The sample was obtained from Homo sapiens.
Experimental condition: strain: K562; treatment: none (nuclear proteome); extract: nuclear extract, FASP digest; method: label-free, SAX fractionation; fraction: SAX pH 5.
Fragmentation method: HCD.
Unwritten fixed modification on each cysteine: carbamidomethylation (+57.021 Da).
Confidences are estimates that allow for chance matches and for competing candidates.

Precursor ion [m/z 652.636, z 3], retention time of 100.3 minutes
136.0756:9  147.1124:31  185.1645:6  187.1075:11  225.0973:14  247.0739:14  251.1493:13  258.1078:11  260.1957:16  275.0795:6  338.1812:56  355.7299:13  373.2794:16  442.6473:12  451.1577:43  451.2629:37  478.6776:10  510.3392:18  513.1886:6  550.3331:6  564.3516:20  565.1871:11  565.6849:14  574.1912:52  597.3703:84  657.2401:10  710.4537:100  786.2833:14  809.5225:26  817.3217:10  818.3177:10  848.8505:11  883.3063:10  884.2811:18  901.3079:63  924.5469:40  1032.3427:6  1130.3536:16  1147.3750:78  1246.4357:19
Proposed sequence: CNTHGSEDMDVISHLIK
Reliability: high
Modifications: only the fixed ones | Formula: C80H130N24O29S2 | Monoisotopic mass: 1954.8877 Da | From protein: Integrator complex subunit 1 (INTS1, Q8N201) | Order not fixed by the main ion series: C1-N2, T3-H4, G5-S6
Fragment ions: 147.1124 is y1+ | 225.0973 is internal-SH | 247.0739 is internal-DM | 251.1493 is internal-HL | 260.1957 is y2+ | 275.0795 is b2+ | 338.1812 is internal-ISH | 355.7299 is y6++ | 373.2794 is y3+ | 442.6473 is b8-NH3++ | 451.1577 is b8++ | 451.2629 is internal-ISHL | 510.3392 is y4+ | 513.1886 is b4+ | 565.1871 is b10-H2O++ | 565.6849 is b10-H2O++ 13C | 574.1912 is b10++ | 597.3703 is y5+ | 657.2401 is b6+ | 710.4537 is y6+ | 786.2833 is b7+ | 809.5225 is y7+ | 848.8505 is b15++ | 883.3063 is b8-H2O+ | 884.2811 is b8-NH3+ | 901.3079 is b8+ | 924.5469 is y8+ | 1032.3427 is b9+ | 1130.3536 is b10-NH3+ | 1147.3750 is b10+ | 1246.4357 is b11+